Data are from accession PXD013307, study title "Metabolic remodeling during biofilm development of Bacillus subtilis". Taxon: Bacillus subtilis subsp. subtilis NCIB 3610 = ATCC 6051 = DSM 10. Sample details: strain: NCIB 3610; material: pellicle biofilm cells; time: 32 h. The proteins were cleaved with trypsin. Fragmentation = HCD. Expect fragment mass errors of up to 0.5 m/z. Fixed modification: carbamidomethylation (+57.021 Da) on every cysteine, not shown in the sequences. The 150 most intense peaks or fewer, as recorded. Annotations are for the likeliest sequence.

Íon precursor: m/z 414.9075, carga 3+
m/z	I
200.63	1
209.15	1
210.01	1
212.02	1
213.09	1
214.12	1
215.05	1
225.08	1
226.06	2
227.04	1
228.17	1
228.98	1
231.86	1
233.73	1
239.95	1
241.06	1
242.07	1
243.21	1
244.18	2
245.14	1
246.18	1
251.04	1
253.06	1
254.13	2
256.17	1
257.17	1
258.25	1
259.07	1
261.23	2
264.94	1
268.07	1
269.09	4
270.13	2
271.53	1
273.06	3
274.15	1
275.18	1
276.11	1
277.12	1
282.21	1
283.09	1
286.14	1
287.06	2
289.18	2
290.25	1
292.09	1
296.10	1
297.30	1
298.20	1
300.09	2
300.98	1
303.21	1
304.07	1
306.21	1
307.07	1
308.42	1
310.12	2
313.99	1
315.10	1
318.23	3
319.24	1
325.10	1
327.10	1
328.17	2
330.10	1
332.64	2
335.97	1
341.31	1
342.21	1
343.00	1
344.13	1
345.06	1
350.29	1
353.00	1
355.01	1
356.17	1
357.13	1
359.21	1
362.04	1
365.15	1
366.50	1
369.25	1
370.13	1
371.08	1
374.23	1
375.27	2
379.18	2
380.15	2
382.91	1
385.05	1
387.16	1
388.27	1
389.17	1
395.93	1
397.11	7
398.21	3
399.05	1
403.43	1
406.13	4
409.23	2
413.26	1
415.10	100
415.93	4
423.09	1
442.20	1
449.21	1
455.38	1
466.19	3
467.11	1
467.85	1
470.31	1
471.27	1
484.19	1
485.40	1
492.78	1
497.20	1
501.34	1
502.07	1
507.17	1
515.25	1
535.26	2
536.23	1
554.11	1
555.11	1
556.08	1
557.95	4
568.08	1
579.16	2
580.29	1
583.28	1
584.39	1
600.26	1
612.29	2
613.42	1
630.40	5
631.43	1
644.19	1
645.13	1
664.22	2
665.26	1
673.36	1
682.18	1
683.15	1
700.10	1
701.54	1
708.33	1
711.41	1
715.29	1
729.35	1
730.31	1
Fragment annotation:
242.07  b3
303.21  y2
466.19  y3
467.11  y3 iso1
557.95  y8^2
664.22  b6
665.26  b6 iso1
708.33  y5
Candidate: GAIRHEIYKR (confident, 99%)
Calculated monoisotopic mass: 1241.6993 Da
Error: +1.1 ppm
Protein's organism: Bacillus subtilis
Residues whose order the peaks leave open: G1-A2, R4-H5, K9-R10